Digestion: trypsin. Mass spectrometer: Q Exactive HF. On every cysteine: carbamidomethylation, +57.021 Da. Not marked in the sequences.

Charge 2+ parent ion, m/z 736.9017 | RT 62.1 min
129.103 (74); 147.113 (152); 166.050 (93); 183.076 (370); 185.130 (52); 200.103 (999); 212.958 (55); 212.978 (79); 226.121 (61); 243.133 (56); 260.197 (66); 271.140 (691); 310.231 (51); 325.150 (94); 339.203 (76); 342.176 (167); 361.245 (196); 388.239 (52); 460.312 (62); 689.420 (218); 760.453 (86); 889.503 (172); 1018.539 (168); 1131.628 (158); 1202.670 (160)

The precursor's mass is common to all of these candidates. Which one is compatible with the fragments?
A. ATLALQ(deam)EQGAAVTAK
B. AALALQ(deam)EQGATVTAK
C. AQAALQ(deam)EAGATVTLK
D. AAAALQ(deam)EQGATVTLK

Option C, AQAALQ(deam)EAGATVTLK. Matched b and y ion counts: 1 for A, 1 for B, 13 for C and 5 for D.

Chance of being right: 0.99
Peak assignments:
- 129.10: y1-H2O
- 147.11: y1
- 183.08: b2-NH3
- 185.13: internal-AL
- 200.10: b2
- 243.13: internal-LQ(deam)
- 260.20: y2
- 271.14: b3
- 325.15: b4-NH3
- 342.18: b4
- 361.25: y3
- 460.31: y4
- 689.42: y7
- 760.45: y8
- 889.50: y9
- 1018.54: y10
- 1131.63: y11
- 1202.67: y12